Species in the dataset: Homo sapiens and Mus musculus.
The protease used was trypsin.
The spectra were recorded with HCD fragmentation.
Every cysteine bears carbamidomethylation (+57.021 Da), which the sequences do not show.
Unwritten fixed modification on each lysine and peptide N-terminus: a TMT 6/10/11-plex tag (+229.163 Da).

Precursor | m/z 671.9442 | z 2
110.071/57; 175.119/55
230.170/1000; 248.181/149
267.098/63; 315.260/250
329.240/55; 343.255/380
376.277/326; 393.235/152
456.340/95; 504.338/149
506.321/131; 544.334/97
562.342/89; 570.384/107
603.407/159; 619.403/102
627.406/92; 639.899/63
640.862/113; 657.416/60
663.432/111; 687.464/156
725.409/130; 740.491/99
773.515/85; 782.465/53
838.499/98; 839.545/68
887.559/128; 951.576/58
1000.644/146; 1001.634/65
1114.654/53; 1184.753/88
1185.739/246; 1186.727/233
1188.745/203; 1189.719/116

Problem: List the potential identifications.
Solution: IINGIVQK (very strong, 99%)

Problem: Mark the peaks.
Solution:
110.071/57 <n/a>; 175.119/55 <n/a>
230.170/1000 <cleaved tag>; 248.181/149 <n/a>
267.098/63 <n/a>; 315.260/250 <a1>
329.240/55 <n/a>; 343.255/380 <b1>
376.277/326 <y1>; 393.235/152 <n/a>
456.340/95 <b2>; 504.338/149 <y2>
506.321/131 <n/a>; 544.334/97 <n/a>
562.342/89 <n/a>; 570.384/107 <b3>
603.407/159 <y3>; 619.403/102 <n/a>
627.406/92 <b4>; 639.899/63 <n/a>
640.862/113 <n/a>; 657.416/60 <n/a>
663.432/111 <precursor-NH3 2+>; 687.464/156 <n/a>
725.409/130 <n/a>; 740.491/99 <b5>
773.515/85 <y5>; 782.465/53 <n/a>
838.499/98 <n/a>; 839.545/68 <n/a>
887.559/128 <y6>; 951.576/58 <n/a>
1000.644/146 <y7>; 1001.634/65 <n/a>
1114.654/53 <n/a>; 1184.753/88 <n/a>
1185.739/246 <n/a>; 1186.727/233 <n/a>
1188.745/203 <n/a>; 1189.719/116 <n/a>

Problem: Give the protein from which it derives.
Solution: Pre-mRNA cleavage complex 2 protein Pcf11 (PCF11, O94913, Homo sapiens), residues 449 to 456; it is shared, with other genes numbering 1.

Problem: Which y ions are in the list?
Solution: y1, y2, y3, y5, y6 and y7.

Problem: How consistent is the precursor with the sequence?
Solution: That is an error of -0.8 ppm, since the calculated m/z is 671.9448.